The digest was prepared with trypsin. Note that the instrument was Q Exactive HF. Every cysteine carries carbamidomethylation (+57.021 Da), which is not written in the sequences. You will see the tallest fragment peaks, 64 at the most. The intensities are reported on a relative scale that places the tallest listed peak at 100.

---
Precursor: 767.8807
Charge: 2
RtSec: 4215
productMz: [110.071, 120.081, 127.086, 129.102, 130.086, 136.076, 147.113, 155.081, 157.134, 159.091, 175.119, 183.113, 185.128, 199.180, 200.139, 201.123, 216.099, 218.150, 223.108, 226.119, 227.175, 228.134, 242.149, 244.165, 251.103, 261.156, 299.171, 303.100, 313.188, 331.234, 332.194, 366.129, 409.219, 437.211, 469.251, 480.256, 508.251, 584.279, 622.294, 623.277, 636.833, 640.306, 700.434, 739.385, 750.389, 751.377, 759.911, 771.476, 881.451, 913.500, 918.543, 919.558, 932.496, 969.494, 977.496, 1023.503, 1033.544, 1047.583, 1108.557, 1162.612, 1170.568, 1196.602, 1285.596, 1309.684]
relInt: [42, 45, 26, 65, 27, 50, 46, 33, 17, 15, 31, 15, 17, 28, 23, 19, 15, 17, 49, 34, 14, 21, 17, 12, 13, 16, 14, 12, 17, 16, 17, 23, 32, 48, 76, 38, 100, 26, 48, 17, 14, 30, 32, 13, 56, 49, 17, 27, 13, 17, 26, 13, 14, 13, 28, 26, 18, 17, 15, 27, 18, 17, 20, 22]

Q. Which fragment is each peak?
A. 147.113: y1, 218.150: y2, 331.234: y3, 700.434: y7, 771.476: y8, 918.543: y9, 1047.583: y10, 1162.612: y11, 155.081: b2, 226.119: b3, 129.102: y1-H2O, 130.086: y1-NH3, 200.139: y2-H2O, 201.123: y2-NH3, 127.086: a2, 242.149: int GAL, 313.188: int ALQ, 120.081: Imm-F

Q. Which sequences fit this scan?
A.
1. GPAM(ox)DEFAGALQLAK (very high, 99%)